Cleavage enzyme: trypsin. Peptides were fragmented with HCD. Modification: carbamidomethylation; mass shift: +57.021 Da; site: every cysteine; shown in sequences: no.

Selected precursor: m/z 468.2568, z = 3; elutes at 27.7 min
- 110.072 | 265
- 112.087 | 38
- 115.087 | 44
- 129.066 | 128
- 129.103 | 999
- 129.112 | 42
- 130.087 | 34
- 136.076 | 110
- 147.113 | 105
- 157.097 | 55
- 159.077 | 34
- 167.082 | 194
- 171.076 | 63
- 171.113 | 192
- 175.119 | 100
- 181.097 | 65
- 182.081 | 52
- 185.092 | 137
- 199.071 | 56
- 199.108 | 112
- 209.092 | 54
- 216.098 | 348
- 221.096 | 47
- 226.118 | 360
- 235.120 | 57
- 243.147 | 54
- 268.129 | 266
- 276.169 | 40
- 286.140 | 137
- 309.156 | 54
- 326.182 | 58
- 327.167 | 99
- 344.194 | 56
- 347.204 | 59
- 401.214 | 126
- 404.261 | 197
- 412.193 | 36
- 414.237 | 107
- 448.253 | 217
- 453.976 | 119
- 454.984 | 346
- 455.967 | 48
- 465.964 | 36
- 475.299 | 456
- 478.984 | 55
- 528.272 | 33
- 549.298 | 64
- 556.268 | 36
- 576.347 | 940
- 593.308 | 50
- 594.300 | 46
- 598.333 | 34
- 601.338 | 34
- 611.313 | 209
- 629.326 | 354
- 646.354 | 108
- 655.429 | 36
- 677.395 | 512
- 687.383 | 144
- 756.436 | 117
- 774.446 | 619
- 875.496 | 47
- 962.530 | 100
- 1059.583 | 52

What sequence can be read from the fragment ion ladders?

For the precursor at m/z 468.2568 in charge state 3+, the neutral mass is 1401.749 Da.

Beginning at water plus a proton (19.018), read the y ions from the C-terminus:
y1 147.113: +128.095 = K
y3 404.261: +257.148 = maybe E + K, or R + T; order not shown
y4 475.299: +71.038 = A
y5 576.347: +101.048 = T
y6 677.395: +101.048 = T
y7 774.446: +97.051 = P
y8 875.496: +101.050 = T
y9 962.530: +87.034 = S
y10 1059.583: +97.053 = P
From: last y ion; to: whole peptide (MH+); difference: 343.17 = unidentified residues

b series, N-terminal residue first, counted from a proton (1.007):
b2 216.098: +215.091 = maybe N + T, or Q + S; order not shown
b3 344.194: +128.096 = K
b? 629.326: +285.132 = maybe E + R, or V + W; order not shown

Combined: <215.091>KPSTPTTA<257.148>K. These steps give only the mass of each gap.

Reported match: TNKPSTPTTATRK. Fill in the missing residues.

215.091 Da is TN, whose residues add up to 215.091.
257.148 Da is TR, whose residues add up to 257.149.
The peptide's calculated mass is 1401.758 Da.

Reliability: highly likely
Fragment annotation: 147.113 y1+; 404.261 y3+; 475.299 y4+; 576.347 y5+; 677.395 y6+; 774.446 y7+; 875.496 y8+; 962.530 y9+; 1059.583 y10+; 216.098 b2+; 344.194 b3+; 629.326 b6+; 129.103 y1-H2O+; 130.087 y1-NH3+; 756.436 y7-H2O+; 199.071 b2-NH3+; 326.182 b3-H2O+; 327.167 b3-NH3+; 611.313 b6-H2O+; 157.097 internal-PS-CO; 167.082 internal-PS-H2O; 171.113 internal-TP-CO; 181.097 internal-TP-H2O; 185.092 internal-PS; 199.108 internal-TP; 243.147 internal-NK; 268.129 internal-PST-H2O; 286.140 internal-PST; 414.237 internal-KPST; 112.087 immonium R-NH3